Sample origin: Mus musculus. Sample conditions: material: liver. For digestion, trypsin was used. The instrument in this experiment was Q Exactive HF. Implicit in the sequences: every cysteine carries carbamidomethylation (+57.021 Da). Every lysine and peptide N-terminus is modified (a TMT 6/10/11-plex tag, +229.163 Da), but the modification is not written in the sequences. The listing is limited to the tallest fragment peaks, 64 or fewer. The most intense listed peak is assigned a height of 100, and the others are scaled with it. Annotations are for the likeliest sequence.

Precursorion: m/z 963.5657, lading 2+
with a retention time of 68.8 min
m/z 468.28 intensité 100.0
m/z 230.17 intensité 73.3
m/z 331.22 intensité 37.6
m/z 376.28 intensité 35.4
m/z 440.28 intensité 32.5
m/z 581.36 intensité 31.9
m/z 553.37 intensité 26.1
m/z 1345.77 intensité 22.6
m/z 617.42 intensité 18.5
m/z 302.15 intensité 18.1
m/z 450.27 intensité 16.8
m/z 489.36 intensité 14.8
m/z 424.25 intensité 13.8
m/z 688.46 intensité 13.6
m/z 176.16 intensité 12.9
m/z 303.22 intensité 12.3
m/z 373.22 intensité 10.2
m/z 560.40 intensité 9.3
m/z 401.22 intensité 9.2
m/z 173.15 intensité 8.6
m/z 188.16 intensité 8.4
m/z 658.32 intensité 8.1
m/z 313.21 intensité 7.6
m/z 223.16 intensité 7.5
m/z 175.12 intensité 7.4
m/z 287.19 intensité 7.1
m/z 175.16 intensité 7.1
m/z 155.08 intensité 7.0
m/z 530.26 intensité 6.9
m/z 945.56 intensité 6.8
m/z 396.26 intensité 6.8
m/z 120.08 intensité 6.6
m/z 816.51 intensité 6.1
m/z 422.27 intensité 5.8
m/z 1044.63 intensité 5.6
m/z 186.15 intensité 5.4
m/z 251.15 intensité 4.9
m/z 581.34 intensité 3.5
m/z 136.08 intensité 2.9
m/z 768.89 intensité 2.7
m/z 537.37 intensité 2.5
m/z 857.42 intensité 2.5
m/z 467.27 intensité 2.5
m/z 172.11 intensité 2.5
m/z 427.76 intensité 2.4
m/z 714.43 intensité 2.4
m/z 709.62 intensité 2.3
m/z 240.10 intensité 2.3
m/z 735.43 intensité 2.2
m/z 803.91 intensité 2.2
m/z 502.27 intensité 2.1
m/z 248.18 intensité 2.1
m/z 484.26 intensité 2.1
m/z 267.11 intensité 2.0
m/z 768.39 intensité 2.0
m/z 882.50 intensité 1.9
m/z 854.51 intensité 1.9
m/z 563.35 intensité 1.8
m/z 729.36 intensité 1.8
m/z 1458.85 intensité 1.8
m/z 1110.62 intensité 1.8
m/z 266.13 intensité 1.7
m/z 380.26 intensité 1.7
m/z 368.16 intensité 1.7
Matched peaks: b2 at 468.28, tag ion at 230.17, b1 at 331.22, y1 at 376.28, a2 at 440.28, b3 at 581.36, a3 at 553.37, y11 at 1345.77, y4 at 617.42, internal-PGF at 302.15, b2-H2O at 450.27, y2 at 489.36, y5 at 688.46, a1 at 303.22, y3 at 560.40, internal-PGFV at 401.22, internal-PGFVEQ at 658.32, internal-HL-CO at 223.16, internal-PG at 155.08, internal-PGFVE at 530.26, y7 at 945.56, imm. F at 120.08, y6 at 816.51, y8 at 1044.63, internal-HL at 251.15, b5 at 735.43, b6 at 882.50, a6 at 854.51, b3-H2O at 563.35, y12 at 1458.85, b8 at 1110.62
Call: THLPGFVEQAGALK, probability 0.99
PTMs: only the fixed ones
Molecular formula: C83[13C]8H146N20[15N]2O23
Monoisotopic mass: 1925.1140 Da
Error: +1.5 ppm
Explained intensity: 78%
Cleavages seen: 12 of 13
Protein match: Peroxiredoxin-5, mitochondrial (Prdx5, P99029)
Position in protein: 99-112